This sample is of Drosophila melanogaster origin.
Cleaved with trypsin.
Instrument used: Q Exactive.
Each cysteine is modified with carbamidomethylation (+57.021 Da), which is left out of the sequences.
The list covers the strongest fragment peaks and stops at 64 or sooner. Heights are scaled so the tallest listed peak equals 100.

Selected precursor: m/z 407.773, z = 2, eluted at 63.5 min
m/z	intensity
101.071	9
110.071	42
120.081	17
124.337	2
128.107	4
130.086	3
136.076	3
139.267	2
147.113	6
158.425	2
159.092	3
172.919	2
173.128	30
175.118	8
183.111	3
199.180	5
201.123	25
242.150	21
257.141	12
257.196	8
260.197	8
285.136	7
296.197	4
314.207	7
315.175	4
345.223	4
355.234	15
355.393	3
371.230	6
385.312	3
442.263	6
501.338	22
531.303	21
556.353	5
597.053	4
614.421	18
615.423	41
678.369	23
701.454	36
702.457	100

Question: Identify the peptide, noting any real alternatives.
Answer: ISLLQLK
Confidence: very likely, 95%

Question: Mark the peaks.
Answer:
immonium Q 101.071
y1-NH3 130.086
y1 147.113
a2 173.128
b2-H2O 183.111
b2 201.123
y2 260.197
b3-H2O 296.197
b3 314.207
internal LLQ 355.234
y3-NH3 371.230
internal SLLQ 442.263
y4 501.338
y5 614.421
y6 701.454

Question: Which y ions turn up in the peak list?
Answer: y1, y2, y4, y5 and y6.

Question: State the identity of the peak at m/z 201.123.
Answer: m/z: 201.123 | Ion: b2 | Description: the first 2 residues (IS), charge 1+